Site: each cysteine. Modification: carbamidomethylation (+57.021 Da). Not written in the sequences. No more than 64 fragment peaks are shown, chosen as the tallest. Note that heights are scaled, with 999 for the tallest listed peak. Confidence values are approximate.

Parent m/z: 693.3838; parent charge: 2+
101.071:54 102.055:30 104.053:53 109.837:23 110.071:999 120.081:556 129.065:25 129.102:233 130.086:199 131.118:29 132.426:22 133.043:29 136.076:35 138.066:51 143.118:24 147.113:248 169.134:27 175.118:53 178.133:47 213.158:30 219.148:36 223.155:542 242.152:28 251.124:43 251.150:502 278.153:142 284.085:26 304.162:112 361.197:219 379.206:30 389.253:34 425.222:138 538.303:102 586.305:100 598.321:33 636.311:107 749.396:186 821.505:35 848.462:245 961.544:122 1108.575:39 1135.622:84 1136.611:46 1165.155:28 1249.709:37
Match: HLQADAIVLFMK
Match confidence: very strong, 99%
Precursor mass error: -0.5 ppm
Share of listed intensity explained: 84%
Source protein: DNA protection during starvation protein (dps, P43313)
Position in protein: 9-20
Species: Helicobacter pylori
Precursor neutral mass: 1384.753 Da
Order not shown by the fragments: H1-L2, A4-D5
Labelled peaks: Q immonium at 101.071, M immonium at 104.053, H immonium at 110.071, F immonium at 120.081, y1-H2O+ at 129.102, y1-NH3+ at 130.086, y1+ at 147.113, int IV at 213.158, a2+ at 223.155, int LQ at 242.152, b2+ at 251.150, y2+ at 278.153, b3-H2O+ at 361.197, b3+ at 379.206, y3+ at 425.222, y4+ at 538.303, b6+ at 636.311, b7+ at 749.396, y7+ at 821.505, b8+ at 848.462, b9+ at 961.544, y10+ at 1135.622

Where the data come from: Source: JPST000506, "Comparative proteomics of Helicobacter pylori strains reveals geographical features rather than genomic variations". Digest: trypsin.